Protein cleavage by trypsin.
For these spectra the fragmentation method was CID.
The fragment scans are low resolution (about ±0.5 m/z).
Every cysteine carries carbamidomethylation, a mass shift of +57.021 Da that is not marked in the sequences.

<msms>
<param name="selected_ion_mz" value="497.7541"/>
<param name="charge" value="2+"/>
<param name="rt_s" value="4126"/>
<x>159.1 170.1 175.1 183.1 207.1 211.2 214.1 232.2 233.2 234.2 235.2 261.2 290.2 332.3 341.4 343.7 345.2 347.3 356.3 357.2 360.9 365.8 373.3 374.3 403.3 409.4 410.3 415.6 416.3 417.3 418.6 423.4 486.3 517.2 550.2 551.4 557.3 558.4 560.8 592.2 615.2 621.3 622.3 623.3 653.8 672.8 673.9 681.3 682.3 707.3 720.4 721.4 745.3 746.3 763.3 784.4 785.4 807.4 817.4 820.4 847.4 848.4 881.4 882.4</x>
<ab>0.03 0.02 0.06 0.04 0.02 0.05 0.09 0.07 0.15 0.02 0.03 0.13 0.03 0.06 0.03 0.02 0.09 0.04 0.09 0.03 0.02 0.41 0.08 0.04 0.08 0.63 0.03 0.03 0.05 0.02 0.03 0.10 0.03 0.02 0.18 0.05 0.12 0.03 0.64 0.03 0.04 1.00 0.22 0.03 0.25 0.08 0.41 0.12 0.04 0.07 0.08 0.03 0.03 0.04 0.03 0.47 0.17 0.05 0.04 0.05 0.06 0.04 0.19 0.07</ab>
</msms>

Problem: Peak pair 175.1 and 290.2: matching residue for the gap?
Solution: The gap amounts to 115.1; the matching residue is aspartate (D) at residue mass 115.0.

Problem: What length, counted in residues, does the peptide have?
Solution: The peptide is 8 residues long.

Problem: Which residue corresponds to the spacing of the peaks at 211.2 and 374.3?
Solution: Gap 163.1: tyrosine (Y), residue mass 163.1.

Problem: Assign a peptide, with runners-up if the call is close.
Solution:
1) IPYAM(ox)IDR	0.99

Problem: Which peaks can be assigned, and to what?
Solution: 175.1 y1; 183.1 a2; 211.2 b2; 290.2 y2; 356.3 b3-H2O; 374.3 b3; 403.3 y3; 550.2 y4; 551.4 y4 iso1; 621.3 y5; 622.3 y5 iso1; 784.4 y6; 785.4 y6 iso1; 820.4 b7; 881.4 y7; 882.4 y7 iso1

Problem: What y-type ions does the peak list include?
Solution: y1, y2, y3, y4, y5, y6 and y7.

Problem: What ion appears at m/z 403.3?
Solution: The annotation at m/z 403.3 is y3, which stands for the last 3 residues (IDR), charge 1+.

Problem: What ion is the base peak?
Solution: The ion y5 gives the peak at m/z 621.3; it corresponds to the last 5 residues (AMIDR), charge 1+.